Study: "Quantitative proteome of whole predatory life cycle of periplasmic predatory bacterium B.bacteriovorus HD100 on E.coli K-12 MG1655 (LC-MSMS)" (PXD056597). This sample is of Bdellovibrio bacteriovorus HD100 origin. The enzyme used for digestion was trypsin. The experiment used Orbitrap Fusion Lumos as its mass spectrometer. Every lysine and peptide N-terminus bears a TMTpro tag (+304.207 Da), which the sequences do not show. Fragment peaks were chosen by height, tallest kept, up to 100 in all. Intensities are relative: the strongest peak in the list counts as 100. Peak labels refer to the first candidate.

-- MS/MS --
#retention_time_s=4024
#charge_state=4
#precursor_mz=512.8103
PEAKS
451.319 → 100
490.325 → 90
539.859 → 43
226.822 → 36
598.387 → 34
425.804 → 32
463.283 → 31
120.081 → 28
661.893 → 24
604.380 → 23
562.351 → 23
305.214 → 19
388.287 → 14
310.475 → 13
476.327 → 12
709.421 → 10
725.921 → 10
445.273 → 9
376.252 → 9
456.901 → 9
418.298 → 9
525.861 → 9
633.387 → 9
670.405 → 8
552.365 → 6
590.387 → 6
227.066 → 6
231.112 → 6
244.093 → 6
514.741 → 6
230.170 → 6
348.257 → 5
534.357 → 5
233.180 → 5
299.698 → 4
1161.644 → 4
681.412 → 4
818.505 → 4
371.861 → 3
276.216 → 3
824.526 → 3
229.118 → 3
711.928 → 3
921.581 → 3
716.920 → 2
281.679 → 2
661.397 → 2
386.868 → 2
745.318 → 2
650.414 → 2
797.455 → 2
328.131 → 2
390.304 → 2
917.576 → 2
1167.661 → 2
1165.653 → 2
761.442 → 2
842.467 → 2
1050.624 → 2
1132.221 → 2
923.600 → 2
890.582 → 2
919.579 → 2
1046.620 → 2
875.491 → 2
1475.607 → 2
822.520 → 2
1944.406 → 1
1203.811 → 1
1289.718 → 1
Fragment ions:
* 120.081 = imm(F)
* 229.118 = internal-EV
* 244.093 = internal-DQ
* 299.698 = y2++
* 305.214 = tag ion
* 390.304 = a1
* 418.298 = b1
* 425.804 = b2++
* 451.319 = y1
* 490.325 = b3++
* 534.357 = internal-KE-CO
* 539.859 = b4++
* 562.351 = internal-KE
* 598.387 = y2
* 604.380 = b5++
* 661.893 = b6++
* 709.421 = y3-NH3
* 716.920 = b7-H2O++
* 725.921 = b7++
Sequence: LKEVEDQFK
Reliability: 90%
Lower-ranked matches: LKEIDDQFK (5%)
Different peptides fit this precursor.
Modifications: only the fixed ones
Chemical formula: C75[13C]21H157N15[15N]6O26
Mass error: -0.7 ppm
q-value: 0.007
Taxon: Bdellovibrio bacteriovorus
Order not shown by the fragments: none